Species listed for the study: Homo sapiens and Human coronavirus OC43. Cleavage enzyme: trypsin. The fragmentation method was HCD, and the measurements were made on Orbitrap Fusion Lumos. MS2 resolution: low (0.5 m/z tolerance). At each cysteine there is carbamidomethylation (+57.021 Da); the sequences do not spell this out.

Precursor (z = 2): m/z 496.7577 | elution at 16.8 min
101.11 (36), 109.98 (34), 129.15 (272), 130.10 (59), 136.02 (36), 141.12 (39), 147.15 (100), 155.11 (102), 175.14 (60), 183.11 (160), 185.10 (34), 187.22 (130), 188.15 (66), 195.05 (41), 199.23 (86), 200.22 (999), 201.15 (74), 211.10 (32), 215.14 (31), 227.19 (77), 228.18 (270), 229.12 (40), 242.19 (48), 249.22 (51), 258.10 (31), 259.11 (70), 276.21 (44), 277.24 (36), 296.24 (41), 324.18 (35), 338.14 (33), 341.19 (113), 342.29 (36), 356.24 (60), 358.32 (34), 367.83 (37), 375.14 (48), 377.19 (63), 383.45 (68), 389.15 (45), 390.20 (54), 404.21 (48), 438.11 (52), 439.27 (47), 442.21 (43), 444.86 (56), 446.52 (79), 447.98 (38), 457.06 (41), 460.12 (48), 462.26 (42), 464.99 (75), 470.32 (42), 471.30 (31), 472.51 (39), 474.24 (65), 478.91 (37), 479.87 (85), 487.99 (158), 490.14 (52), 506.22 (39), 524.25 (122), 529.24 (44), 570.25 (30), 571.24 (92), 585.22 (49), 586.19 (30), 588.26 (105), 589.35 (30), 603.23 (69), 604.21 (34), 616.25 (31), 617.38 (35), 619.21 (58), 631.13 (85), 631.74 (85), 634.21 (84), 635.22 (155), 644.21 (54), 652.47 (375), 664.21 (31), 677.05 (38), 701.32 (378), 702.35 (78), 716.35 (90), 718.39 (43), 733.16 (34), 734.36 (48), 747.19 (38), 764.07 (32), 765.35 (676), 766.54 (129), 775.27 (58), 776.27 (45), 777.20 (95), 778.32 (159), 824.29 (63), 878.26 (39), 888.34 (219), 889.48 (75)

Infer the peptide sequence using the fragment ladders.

Precursor m/z 496.7577 at 2+ works out to 991.501 Da neutral mass.

Start at 19.018 (water plus a proton) and follow the y series from the C-terminus:
y1 147.15: +128.13 = K/Q
y2 276.21: +129.06 = E
y3 377.19: +100.98 = T
y4 524.25: +147.06 = maybe F, or M(+15.99)
y5 652.47: +128.22 = K/Q
y6 765.35: +112.88 = L/I
MH+ - last y ion: 227.16 = a gap (could be A + R, or K/Q + V, or L/I + N, in either order)

b series, read from the N-terminus, starting from a proton (1.007):
b2 228.18: +227.17 = a gap (could be A + R, or K/Q + V, or L/I + N, in either order)
b3 341.19: +113.01 = L/I
b5 616.25: +275.06 = a gap (could be C(+57.02) + D, or F + K/Q, or K/Q + M(+15.99), in either order)
Taking water and the last b ion from MH+ leaves 358.25 = a stretch of undetermined residues

Putting the steps together: (227.17 Da)L(K/Q)(147.06 Da)TE(K/Q). This is not a full sequence. Each L may be isoleucine.

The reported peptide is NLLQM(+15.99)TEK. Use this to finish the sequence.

227.17 = NL (calculated 227.127)
147.06 = M(+15.99) (calculated 147.035)
Whole peptide: calculated 991.501 Da, measured 991.501.

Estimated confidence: secure, 99%
Explained peaks: 200.22 is a2, 765.35 is y6, 652.47 is y5, 129.15 is y1-H2O, 228.18 is b2, 487.99 is precursor-H2O(2+), 635.22 is y5-NH3, 766.54 is y6 13C, 524.25 is y4, 341.19 is b3, 147.15 is y1, 259.11 is y2-NH3, 377.19 is y3, 276.21 is y2, 506.22 is y4-H2O, 324.18 is b3-NH3, 211.10 is b2-NH3, 616.25 is b5